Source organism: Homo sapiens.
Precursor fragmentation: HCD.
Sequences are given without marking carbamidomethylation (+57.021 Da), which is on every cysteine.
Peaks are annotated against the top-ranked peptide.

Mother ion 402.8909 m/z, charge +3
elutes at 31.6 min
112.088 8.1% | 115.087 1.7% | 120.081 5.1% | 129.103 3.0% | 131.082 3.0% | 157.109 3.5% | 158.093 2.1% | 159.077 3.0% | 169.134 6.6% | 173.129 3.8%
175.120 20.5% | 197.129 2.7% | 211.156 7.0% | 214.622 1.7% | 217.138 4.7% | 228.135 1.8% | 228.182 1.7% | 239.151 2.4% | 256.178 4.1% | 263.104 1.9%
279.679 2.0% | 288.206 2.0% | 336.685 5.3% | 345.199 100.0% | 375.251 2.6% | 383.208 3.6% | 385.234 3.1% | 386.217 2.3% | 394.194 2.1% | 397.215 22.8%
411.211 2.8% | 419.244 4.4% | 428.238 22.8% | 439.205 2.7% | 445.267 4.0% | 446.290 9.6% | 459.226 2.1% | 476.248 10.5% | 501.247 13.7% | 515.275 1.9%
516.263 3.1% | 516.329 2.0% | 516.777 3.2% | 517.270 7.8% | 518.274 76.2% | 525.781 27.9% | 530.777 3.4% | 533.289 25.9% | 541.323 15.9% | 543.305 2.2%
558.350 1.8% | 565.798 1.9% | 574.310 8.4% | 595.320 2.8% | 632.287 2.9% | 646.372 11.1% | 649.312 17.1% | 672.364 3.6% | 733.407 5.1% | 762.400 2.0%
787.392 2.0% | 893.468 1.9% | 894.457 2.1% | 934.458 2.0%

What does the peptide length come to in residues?
It has 9 residues.

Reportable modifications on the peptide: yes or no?
Nope.

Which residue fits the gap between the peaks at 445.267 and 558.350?
Gap 113.083: leucine or isoleucine (L/I), residue mass 113.084.

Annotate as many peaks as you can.
  175.120 y1 +R
  445.267 y3 +NR
  558.350 y4 +L
  279.679 y4++
  345.199 y5++ +M
  476.248 y7++ +FD
  525.781 y8++ +V
  256.178 b2 +RV
  518.274 b4 +FD
  649.312 b5 +M
  762.400 b6 +L
  516.777 b8++ +NR
  157.109 y1-H2O
  158.093 y1-NH3
  428.238 y3-NH3
  214.622 y3-NH3++
  541.323 y4-NH3
  672.364 y5-NH3
  336.685 y5-NH3++
  787.392 y6-NH3
  934.458 y7-NH3
  517.270 y8-NH3++
  239.151 b2-NH3
  385.234 b3-H2O
  386.217 b3-NH3
  501.247 b4-NH3
  632.287 b5-NH3
  228.182 a2
  375.251 a3
  397.215 parent-NH3+++
  228.135 internal LN
  263.104 internal FD
  515.275 internal MLNR
  112.088 immonium R-NH3
  120.081 immonium F

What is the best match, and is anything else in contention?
{"RVFDMLNRR": "99%"}

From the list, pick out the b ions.
b2, b4, b5, b6 and b8.

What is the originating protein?
Eukaryotic initiation factor 4A-I (EIF4A1, P60842), residues 161 to 169; number of other genes with the same peptide: 1.